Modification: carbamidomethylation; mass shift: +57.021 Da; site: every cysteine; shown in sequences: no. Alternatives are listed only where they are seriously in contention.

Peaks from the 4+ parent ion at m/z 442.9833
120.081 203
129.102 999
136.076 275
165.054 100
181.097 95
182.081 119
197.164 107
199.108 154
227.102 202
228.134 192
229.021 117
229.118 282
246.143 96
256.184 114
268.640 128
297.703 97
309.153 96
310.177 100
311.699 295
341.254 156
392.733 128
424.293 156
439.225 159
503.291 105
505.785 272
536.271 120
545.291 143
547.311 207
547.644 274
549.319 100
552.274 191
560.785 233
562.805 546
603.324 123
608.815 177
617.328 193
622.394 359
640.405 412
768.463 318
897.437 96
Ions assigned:
m/z 120.081: imm(F)
m/z 136.076: imm(Y)
m/z 182.081: y1
m/z 227.102: b2-NH3
m/z 268.640: y4++
m/z 310.177: y2
m/z 536.271: y4
m/z 552.274: b10-NH3++
m/z 560.785: b10++
m/z 608.815: b11-NH3++
m/z 617.328: b11++
Possible sequences:
#1 KDPNHFRPAGLPEKY (confidence 90%)
Modified residues: none
Theoretical neutral mass: 1767.9057 Da
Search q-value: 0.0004
Observed mass: 1767.904 Da
Residues the ladder does not order: K1-G10, P12-E13

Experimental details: Sample: Homo sapiens. The sample: material: frontal cortex; clinical group: Alzheimer's disease. Cleaved with Lys-N. Fragmentation by HCD; spectra measured on Orbitrap Eclipse.